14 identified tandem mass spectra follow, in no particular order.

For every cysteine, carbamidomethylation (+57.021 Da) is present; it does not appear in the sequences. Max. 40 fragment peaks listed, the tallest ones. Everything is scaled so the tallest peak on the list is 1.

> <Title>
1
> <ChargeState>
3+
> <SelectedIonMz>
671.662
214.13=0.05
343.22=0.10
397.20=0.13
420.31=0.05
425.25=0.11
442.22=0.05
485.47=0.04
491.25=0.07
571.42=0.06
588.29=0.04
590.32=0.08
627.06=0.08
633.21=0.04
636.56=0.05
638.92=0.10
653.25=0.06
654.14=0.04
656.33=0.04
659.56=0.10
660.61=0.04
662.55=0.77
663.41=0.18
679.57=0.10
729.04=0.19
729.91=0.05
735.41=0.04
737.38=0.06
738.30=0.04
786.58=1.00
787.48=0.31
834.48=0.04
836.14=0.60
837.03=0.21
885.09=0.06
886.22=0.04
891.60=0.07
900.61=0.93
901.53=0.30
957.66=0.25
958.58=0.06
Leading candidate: VNEVDVSEATHSEAVDALK
Posterior probability: 0.90
Runners-up: n/a
Chemical formula: C84H137N23O34 | Measured neutral mass: 2011.964 Da
Peak assignments:
y9(2+): 485.47
y11(2+): 571.42
y13(2+): 679.57
y14(2+): 729.04
y15(2+): 786.58
y16(2+): 836.14
y17(2+): 900.61
y18(2+): 957.66
y18(3+): 638.92
b2: 214.13
b3: 343.22
b4: 442.22
b6: 656.33
b4-NH3: 425.25

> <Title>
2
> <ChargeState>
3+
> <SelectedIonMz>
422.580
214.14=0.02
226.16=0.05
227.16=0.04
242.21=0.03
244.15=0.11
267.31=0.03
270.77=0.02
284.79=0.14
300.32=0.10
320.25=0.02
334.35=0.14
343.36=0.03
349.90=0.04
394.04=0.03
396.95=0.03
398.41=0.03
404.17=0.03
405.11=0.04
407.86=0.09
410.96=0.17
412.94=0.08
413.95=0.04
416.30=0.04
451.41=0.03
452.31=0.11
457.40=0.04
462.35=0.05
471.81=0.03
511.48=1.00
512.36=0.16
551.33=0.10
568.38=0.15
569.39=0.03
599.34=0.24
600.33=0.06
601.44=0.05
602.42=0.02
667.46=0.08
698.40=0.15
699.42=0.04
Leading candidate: KLTPQVFSAFK
Posterior probability: 0.99
Runners-up: n/a
Chemical formula: C61H96N14O15 | Measured neutral mass: 1264.718 Da
Peak assignments:
y4: 452.31
y5: 599.34
y5(2+): 300.32
y6: 698.40
y6(2+): 349.90
y8(2+): 462.35
b2: 242.21
b3: 343.36
b5: 568.38
b5(2+): 284.79
b6: 667.46
b6(2+): 334.35
b7(2+): 407.86
b8(2+): 451.41
a2: 214.14
b10-H2O(2+) or b5-NH3: 551.33
y5+i: 600.33
y6+i: 699.42

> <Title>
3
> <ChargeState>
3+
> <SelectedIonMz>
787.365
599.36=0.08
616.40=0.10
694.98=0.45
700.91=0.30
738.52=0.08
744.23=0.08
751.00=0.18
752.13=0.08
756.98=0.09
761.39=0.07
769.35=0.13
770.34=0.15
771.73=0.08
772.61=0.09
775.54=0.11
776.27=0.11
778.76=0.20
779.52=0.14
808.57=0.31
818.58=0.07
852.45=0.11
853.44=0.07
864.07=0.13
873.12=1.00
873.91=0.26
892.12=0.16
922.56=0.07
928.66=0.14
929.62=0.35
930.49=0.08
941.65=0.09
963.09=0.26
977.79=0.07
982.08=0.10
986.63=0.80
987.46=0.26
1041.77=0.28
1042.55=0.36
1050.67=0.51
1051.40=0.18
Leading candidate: FLQNLEDNEEFQGMKEGFGK
Posterior probability: 0.90
Runners-up: n/a
Chemical formula: C104H154N26O35S | Measured neutral mass: 2359.073 Da
Peak assignments:
y13(2+): 751.00
y14(2+): 808.57
y15(2+): 873.12
y16(2+): 929.62
y17(2+): 986.63
y18(2+): 1050.67
y18(3+): 700.91
y19(3+): 738.52
b5: 616.40
b5-NH3: 599.36

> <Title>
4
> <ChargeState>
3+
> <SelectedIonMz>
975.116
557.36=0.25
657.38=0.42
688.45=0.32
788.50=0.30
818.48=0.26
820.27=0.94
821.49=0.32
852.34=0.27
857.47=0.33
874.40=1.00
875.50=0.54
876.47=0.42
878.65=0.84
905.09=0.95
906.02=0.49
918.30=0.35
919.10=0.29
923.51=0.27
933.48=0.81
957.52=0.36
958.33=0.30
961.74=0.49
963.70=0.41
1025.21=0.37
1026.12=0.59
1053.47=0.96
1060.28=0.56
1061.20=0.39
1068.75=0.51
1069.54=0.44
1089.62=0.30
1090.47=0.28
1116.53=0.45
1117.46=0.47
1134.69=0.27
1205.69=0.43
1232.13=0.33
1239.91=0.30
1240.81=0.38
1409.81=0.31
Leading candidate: GVSSIACISVNDPFVMDAWGENQGANGK
Posterior probability: 0.90
Runners-up: n/a
Chemical formula: C124H191N35O43S2 | Measured neutral mass: 2922.326 Da
Peak assignments:
y7: 688.45
y9: 874.40
y10: 1060.28
y17(2+): 918.30
y19(2+): 1025.21
y20(2+): 1068.75
y23(2+): 1240.81
b8: 788.50
b23(2+): 1239.91
y6-NH3: 557.36
b18-H2O(2+): 923.51
y16-NH3(2+) or y16-H2O(2+): 852.34
y10+i: 1061.20

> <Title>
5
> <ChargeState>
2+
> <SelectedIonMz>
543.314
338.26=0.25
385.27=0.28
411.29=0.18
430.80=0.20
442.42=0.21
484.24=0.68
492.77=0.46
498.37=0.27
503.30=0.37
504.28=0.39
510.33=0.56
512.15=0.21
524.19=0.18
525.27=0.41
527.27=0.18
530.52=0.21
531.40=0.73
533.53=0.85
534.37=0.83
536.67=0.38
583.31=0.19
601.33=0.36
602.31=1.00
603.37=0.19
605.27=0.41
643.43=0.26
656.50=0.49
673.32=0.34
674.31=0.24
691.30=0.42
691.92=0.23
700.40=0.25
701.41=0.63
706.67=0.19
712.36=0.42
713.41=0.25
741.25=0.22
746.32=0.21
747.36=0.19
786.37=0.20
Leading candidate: VGDLVVAVGEK
Posterior probability: 0.90
Runners-up: n/a
Chemical formula: C48H84N12O16 | Measured neutral mass: 1084.613 Da
Peak assignments:
y5: 503.30
y6: 602.31
y7: 701.41
b4: 385.27
b5: 484.24
b6: 583.31
y6+i: 603.37

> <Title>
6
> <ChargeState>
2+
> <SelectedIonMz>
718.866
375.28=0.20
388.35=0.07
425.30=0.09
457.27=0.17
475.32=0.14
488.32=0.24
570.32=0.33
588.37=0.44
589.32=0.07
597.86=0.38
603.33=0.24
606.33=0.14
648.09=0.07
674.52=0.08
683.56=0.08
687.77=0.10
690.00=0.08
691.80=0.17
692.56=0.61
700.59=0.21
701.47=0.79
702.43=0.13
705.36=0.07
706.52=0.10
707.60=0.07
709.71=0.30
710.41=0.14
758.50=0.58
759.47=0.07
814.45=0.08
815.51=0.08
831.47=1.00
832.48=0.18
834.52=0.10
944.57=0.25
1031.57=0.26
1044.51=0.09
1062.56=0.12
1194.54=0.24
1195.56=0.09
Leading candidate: EIYSLLDDLNNK
Posterior probability: 0.99
Runners-up: n/a
Chemical formula: C63H101N15O23 | Measured neutral mass: 1435.717 Da
Peak assignments:
y3: 375.28
y4: 488.32
y5: 603.33
y7: 831.47
y8: 944.57
y9: 1031.57
y10: 1194.54
y10(2+): 597.86
b5: 606.33
b7: 834.52
b9: 1062.56
y7-NH3: 814.45
b3-H2O: 388.35
b4-H2O: 475.32
b5-H2O: 588.37
b6-H2O: 701.47
b9-H2O: 1044.51
precursor-H2O(2+): 709.71
b5-H2O+i: 589.32
b6-H2O+i: 702.43
y7+i: 832.48
y10+i: 1195.56

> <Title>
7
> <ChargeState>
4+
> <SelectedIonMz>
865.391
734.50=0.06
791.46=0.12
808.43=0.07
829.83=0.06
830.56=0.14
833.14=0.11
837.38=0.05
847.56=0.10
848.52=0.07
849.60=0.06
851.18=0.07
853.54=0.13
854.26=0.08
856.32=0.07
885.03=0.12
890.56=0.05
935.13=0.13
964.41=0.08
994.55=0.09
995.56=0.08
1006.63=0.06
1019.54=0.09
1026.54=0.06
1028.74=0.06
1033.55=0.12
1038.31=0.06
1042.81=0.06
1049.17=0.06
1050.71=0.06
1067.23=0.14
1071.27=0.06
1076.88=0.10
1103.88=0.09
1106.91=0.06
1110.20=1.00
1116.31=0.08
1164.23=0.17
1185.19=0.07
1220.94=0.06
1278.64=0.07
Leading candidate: TEPWDGKDGELPVEDDIDLSDIDLDDGKDEL
Posterior probability: 0.90
Runners-up: n/a
Chemical formula: C147H224N34O62 | Measured neutral mass: 3457.535 Da
Peak assignments:
y7: 791.46
y9: 1019.54
y20(2+): 1116.31
y29(3+): 1076.88
b18(2+): 1006.63
b21(2+): 1164.23
b30(3+): 1110.20
y19(2+) or b29(3+): 1067.23

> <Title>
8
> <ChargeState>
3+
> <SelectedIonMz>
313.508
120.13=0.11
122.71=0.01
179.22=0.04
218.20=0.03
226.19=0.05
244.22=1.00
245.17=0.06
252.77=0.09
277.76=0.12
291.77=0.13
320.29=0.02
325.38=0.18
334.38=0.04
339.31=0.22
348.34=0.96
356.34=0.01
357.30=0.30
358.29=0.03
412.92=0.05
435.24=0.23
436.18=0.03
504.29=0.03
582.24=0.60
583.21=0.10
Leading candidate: RYDFLPK
Posterior probability: 0.99
Runners-up: n/a
Chemical formula: C45H67N11O11 | Measured neutral mass: 937.502 Da
Peak assignments:
y2: 244.22
y3: 357.30
y3(2+): 179.22
y4: 504.29
y4(2+): 252.77
b2: 320.29
b3: 435.24
b3(2+): 218.20
b4: 582.24
b4(2+): 291.77
b5(2+): 348.34
y2-H2O: 226.19
y3-H2O or b5-H2O(2+): 339.31
Imm-F: 120.13
y3+i: 358.29
b3+i: 436.18
b4+i: 583.21

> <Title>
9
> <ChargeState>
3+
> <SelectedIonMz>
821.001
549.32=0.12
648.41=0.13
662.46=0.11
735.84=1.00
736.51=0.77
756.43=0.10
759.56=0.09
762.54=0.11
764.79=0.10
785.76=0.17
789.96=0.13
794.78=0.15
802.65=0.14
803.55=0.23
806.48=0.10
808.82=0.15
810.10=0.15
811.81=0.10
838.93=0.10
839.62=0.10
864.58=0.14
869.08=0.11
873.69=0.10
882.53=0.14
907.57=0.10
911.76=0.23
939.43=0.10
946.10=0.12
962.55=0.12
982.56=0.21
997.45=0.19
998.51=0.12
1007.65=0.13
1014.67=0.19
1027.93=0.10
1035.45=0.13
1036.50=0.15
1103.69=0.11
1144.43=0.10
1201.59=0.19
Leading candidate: ANQWDFEDDDDIDFSDVQMR
Posterior probability: 0.90
Runners-up: n/a
Chemical formula: C104H145N27O41S | Measured neutral mass: 2459.981 Da
Peak assignments:
y5: 648.41
y6: 735.84
y7: 882.53
y8: 997.45
b6: 762.54
b15(2+): 907.57
b17(2+): 1014.67
b19(2+): 1144.43
y8+i: 998.51

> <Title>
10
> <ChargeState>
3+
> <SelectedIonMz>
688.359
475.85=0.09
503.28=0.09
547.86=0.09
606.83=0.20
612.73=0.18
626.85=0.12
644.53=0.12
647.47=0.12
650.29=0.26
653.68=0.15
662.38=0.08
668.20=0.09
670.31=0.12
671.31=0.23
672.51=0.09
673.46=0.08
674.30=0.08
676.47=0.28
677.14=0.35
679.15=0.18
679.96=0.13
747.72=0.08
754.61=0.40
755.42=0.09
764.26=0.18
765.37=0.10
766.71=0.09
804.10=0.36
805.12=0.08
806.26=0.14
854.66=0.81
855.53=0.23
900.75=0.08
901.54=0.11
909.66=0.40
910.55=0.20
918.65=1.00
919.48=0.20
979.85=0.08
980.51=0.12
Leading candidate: NLQTVDFNIFEPSINRR
Posterior probability: 0.90
Runners-up: n/a
Chemical formula: C91H143N27O28 | Measured neutral mass: 2062.055 Da
Peak assignments:
y12(2+): 754.61
y13(2+): 804.10
y14(2+): 854.66
y15(2+): 918.65
b6: 671.31
y15-H2O(2+): 909.66

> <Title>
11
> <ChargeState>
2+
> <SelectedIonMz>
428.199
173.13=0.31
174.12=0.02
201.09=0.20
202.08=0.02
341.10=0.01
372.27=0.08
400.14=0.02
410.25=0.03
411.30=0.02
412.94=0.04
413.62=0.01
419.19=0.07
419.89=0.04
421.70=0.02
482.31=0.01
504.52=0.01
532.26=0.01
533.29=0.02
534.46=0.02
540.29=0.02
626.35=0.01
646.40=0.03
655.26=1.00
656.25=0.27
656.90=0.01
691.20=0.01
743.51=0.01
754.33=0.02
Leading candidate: TVDDFMK
Posterior probability: 0.95
Runners-up: n/a
Chemical formula: C37H58N8O13S | Measured neutral mass: 854.383 Da
Peak assignments:
y5: 655.26
b2: 201.09
a2: 173.13
precursor-H2O(2+): 419.19
y5+i: 656.25

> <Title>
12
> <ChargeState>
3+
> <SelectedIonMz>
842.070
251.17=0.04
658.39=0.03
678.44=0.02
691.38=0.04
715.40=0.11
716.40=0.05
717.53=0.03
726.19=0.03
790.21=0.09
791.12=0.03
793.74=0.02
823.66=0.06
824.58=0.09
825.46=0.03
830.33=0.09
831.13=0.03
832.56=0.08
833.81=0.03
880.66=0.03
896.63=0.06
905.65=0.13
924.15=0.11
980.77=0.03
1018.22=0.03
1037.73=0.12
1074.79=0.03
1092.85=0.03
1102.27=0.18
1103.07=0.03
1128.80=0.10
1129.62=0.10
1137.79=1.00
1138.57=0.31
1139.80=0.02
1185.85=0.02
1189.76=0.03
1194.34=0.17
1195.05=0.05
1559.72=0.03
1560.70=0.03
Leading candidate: HLAENLSNVNSRDETEPQNQTK
Posterior probability: 0.99
Runners-up: n/a
Chemical formula: C102H166N34O41 | Measured neutral mass: 2523.188 Da
Peak assignments:
y6: 715.40
y14(2+): 823.66
y15(2+): 880.66
y16(2+): 924.15
y17(2+): 980.77
y18(2+): 1037.73
y19(2+): 1102.27
y20(2+): 1137.79
y21(2+): 1194.34
b2: 251.17
b6: 678.44
b10: 1092.85
b13(2+): 726.19
b14(2+): 790.21
b16(2+): 905.65
b18(2+): 1018.22
b21(3+): 793.74
y20-H2O(2+): 1128.80
b16-H2O(2+): 896.63
y6+i: 716.40

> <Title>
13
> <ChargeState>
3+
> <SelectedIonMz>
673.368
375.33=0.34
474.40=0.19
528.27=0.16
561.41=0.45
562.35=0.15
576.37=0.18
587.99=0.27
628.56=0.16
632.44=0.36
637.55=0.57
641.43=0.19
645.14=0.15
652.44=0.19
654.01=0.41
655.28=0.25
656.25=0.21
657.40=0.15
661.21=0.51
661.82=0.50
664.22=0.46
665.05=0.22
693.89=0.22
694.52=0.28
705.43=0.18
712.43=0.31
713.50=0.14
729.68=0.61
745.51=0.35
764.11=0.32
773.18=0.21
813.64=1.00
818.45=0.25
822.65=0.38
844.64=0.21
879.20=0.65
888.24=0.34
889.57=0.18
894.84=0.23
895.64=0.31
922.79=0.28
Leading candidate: LSAPETIGNQYVLASVISR
Posterior probability: 0.90
Runners-up: n/a
Chemical formula: C89H148N24O29 | Measured neutral mass: 2017.082 Da
Peak assignments:
y3: 375.33
y4: 474.40
y5: 561.41
y6: 632.44
y7: 745.51
y8: 844.64
y12(2+): 654.01
b7: 712.43
b11(2+): 587.99
b12(2+): 637.55
b13(2+): 693.89
b14(2+): 729.68
b15(2+): 773.18
b16(2+): 822.65
b17(2+): 879.20
b18(2+): 922.79
b12-H2O(2+): 628.56
b15-H2O(2+): 764.11
b16-H2O(2+): 813.64
y5+i: 562.35
b7+i: 713.50

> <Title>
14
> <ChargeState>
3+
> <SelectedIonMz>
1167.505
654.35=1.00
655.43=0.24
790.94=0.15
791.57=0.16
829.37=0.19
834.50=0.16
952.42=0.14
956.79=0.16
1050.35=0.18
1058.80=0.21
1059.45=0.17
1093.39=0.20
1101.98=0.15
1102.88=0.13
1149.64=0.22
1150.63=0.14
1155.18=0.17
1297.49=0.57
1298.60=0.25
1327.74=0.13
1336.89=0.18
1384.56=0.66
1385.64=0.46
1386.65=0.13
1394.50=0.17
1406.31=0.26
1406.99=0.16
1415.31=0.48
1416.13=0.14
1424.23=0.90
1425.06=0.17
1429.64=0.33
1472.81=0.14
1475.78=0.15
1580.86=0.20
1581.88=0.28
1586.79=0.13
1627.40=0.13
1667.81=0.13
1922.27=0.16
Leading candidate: SDQPSKWPSMDDDDQTSPVSPDSADSAPPPDTK
Posterior probability: 0.90
Runners-up: n/a
Chemical formula: C145H218N38O61S | Measured neutral mass: 3499.493 Da
Peak assignments:
y6: 654.35
y13: 1297.49
y14: 1384.56
y16: 1580.86
y16(2+): 790.94
y17: 1667.81
y17(2+): 834.50
y26(2+): 1336.89
y27(2+): 1429.64
b7: 829.37
b19(2+): 1058.80
b27(2+): 1424.23
b28(2+): 1472.81
b31(2+): 1627.40
y26-H2O(2+): 1327.74
b20-H2O(2+): 1093.39
b27-H2O(2+): 1415.31
y6+i: 655.43
y13+i: 1298.60
y14+i: 1385.64

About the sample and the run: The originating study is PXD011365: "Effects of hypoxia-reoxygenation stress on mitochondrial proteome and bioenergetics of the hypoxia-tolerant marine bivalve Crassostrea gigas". Sample source (organism): Magallana gigas. enzyme=trypsin. Expect fragment mass errors of up to 0.5 m/z.